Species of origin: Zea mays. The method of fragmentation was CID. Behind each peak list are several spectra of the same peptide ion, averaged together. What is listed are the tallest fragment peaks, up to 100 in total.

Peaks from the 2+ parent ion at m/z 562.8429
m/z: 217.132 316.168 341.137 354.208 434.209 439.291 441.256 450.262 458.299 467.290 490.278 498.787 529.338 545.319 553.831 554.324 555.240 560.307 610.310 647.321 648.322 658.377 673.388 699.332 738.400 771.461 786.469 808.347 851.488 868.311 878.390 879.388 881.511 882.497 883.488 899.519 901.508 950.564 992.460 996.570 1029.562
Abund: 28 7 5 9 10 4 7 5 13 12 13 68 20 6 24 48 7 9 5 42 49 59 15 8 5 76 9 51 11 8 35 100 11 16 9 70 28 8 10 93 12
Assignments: 458.299 y4; 529.338 y5; 658.377 y6; 771.461 y7; 899.519 y8; 450.262 y8^2+; 996.570 y9; 498.787 y9^2+; 354.208 b3; 467.290 b4; 738.400 b7; 851.488 b8; 881.511 y8-H2O; 882.497 y8-NH3; 441.256 y8-H2O^2+; 490.278 y9-NH3^2+; 439.291 a4; 553.831 precursor-H2O^2+; 554.324 precursor-NH3^2+; 610.310 int(PQIEAA); 883.488 y8-NH3 isotope
Match: KPQIEAAIVR, 0.99
Mods: none
Formula: C50H89N15O14
Monoisotopic mass: 1123.6713 Da
Explained intensity: 56%
Order taken from the database: V9-R10